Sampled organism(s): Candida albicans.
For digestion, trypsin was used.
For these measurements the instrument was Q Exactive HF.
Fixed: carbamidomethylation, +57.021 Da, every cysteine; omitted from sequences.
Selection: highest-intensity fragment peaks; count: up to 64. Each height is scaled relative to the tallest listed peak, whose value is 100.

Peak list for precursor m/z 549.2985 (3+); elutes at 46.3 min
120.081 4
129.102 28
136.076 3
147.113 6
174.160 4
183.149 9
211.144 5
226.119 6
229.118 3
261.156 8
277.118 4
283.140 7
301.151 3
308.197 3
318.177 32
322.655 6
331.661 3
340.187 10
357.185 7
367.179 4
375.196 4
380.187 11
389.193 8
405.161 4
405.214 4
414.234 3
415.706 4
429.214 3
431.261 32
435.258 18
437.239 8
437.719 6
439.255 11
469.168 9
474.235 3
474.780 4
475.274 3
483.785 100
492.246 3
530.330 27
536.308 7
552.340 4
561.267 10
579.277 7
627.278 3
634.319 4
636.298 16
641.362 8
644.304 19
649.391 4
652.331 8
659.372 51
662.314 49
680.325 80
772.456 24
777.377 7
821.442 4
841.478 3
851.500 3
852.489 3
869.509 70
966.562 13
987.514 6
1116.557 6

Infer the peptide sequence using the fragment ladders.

Precursor m/z 549.2985 at 3+ works out to 1644.874 Da neutral mass.

y ladder, read from the C-terminal end, beginning with water plus a proton (19.018):
y1 147.113: +128.095 = K
y2 261.156: +114.043 = N
y3 318.177: +57.021 = G
y4 431.261: +113.084 = L/I
y5 530.330: +99.069 = V
y6 659.372: +129.042 = E
y7 772.456: +113.084 = L/I
y8 869.509: +97.053 = P
y9 966.562: +97.053 = P
Intact peptide (MH+) less the final y ion: 679.32 = a gap (residues unknown)

b ladder, starting at 1.007 for a proton, read from the N-terminus:
b 405.214: +404.207 = a gap (residues unknown)
b 492.246: +87.032 = S
b 579.277: +87.031 = S
b 680.325: +101.048 = T
b 777.377: +97.052 = P
b 987.514: +210.137 = possibly L/I + P (order not shown)
b 1116.557: +129.043 = E

The steps fix [gap 404.207]SSTPPLEVLGNK, where a mass stands for residues that they leave open. L stands for leucine or isoleucine, which have the same mass.

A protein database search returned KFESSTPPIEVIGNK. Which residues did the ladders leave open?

KFE accounts for the 404.207 gap (calc. 404.206).
Total: 1644.872 Da calculated, 1644.874 Da from the precursor.

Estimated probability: 99%
Ion assignments: 120.081: F immonium, 129.102: y1-H2O, 147.113: y1, 183.149: internal PI-CO, 211.144: internal PI, 229.118: internal EV, 261.156: y2, 277.118: internal FE, 301.151: y3-NH3, 308.197: internal PPI, 318.177: y3, 331.661: b6-H2O(2+), 340.187: internal PIE, 380.187: b7-H2O(2+), 389.193: b7(2+), 405.161: internal ESST, 405.214: b3, 414.234: y4-NH3, 431.261: y4, 435.258: y8(2+), 437.239: internal PPIE, 437.719: b8(2+), 439.255: internal PIEV, 474.235: b4-H2O, 474.780: y9-H2O(2+), 475.274: y9-NH3(2+), 483.785: y9(2+), 492.246: b4, 530.330: y5, 536.308: internal PPIEV, 552.340: internal PIEVI, 561.267: b5-H2O, 579.277: b5, 641.362: y6-H2O, 649.391: internal PPIEVI, 652.331: a6, 659.372: y6, 662.314: b6-H2O, 680.325: b6, 772.456: y7, 777.377: b7, 851.500: y8-H2O, 852.489: y8-NH3, 869.509: y8, 966.562: y9, 987.514: b9, 1116.557: b10